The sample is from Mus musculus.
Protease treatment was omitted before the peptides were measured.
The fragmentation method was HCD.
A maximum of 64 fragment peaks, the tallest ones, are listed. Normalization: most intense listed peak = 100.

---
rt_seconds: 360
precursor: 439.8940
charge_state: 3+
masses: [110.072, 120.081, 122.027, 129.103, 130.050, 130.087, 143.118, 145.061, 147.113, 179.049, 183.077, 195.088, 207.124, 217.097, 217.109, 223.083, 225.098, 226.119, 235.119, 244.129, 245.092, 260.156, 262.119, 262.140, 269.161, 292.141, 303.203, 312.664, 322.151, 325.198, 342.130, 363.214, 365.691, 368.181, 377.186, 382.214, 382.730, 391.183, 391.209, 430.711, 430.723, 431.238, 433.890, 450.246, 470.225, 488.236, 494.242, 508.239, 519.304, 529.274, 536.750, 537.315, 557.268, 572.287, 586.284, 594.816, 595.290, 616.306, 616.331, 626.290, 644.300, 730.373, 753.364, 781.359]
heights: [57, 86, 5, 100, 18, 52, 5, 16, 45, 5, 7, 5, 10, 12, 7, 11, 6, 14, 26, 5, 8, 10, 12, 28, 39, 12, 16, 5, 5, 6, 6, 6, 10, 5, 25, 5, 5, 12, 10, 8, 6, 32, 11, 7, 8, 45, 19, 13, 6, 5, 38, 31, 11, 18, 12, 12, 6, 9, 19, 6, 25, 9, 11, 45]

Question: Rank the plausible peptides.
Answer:
1) (+42.01)-SAARESHPHGVK - 0.99

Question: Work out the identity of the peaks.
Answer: 110.072: Imm-H; 129.103: y1-H2O; 130.050: b1; 130.087: y1-NH3; 147.113: y1; 183.077: b2-H2O; 195.088: internal-HG; 207.124: internal-HP-CO; 225.098: internal-SH; 235.119: internal-HP; 244.129: a3; 269.161: y5^2; 292.141: internal-PHG; 303.203: y3; 322.151: internal-SHP; 391.183: b7^2; 391.209: internal-PHGV; 433.890: prec-H2O^3; 508.239: b9^2; 529.274: a5; 536.750: b10^2; 537.315: y5; 557.268: b5; 586.284: b11^2; 594.816: y11^2; 616.306: a6; 626.290: b6-H2O; 644.300: b6; 753.364: a7; 781.359: b7